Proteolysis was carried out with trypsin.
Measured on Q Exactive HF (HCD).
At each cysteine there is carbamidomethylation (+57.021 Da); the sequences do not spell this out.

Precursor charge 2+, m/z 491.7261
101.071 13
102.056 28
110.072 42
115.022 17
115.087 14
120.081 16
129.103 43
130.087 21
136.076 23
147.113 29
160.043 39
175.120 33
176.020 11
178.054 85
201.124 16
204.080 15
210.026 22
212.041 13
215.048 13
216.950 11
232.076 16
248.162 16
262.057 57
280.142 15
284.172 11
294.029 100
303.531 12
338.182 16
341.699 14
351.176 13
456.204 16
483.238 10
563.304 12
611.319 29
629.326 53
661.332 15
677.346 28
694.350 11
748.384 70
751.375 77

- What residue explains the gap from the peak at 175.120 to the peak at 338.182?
  The match is tyrosine (Y): gap 163.062, residue mass 163.063.

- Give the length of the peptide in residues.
  8 residues long.

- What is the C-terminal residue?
  Arginine (R)

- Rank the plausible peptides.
  ACGNELYR
Estimated probability: 0.99

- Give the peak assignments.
  102.056 → imm(E)
136.076 → imm(Y)
175.120 → y1
204.080 → a2
232.076 → b2
338.182 → y2
456.204 → y7²⁺
694.350 → y5
751.375 → y6

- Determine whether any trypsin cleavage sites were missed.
  Zero.

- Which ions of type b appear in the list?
  b2.

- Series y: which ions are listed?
  y1, y2, y5, y6 and y7.

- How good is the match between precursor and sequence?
  We calculate m/z 491.7242, so the error is +3.9 ppm.